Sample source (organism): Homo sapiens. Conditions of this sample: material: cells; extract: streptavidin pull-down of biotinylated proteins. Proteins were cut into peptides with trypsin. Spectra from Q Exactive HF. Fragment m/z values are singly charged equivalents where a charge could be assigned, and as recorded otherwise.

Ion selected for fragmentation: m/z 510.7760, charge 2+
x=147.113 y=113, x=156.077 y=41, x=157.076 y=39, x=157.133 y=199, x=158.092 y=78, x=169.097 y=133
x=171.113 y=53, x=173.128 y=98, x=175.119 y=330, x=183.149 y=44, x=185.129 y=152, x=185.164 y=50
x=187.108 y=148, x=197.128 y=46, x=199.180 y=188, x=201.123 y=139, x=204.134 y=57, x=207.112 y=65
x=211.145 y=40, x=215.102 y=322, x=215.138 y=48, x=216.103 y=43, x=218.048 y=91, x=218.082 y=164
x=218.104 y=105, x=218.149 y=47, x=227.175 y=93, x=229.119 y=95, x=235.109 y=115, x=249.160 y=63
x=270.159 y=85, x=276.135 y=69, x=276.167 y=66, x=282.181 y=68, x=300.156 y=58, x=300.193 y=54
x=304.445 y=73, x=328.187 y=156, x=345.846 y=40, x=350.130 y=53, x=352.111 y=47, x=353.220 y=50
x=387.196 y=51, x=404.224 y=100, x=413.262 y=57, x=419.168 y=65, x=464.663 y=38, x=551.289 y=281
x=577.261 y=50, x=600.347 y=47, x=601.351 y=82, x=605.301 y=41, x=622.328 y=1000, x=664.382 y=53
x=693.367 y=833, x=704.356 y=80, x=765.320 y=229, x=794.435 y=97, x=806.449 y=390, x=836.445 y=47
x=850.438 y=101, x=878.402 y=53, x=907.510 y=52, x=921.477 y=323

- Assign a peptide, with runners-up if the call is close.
  VDLAAFQTR
Posterior probability: 0.99
Alternatives: none close

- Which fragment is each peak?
  175.119 is y1 | 276.167 is y2 | 404.224 is y3 | 551.289 is y4 | 622.328 is y5 | 693.367 is y6 | 806.449 is y7 | 921.477 is y8 | 215.102 is b2 | 328.187 is b3 | 158.092 is y1-NH3 | 387.196 is y3-NH3 | 605.301 is y5-NH3 | 187.108 is a2 | 300.193 is a3 | 157.133 is LA-CO internal | 185.129 is LA internal | 201.123 is DL-CO internal | 229.119 is DL internal | 276.135 is FQ internal | 300.156 is DLA internal

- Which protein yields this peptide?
  mRNA export factor GLE1 (GLE1, Q53GS7), residues 274 to 282.

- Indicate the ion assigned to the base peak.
  Ion y5 is the peak at m/z 622.328: the last 5 residues (AFQTR), charge 1+.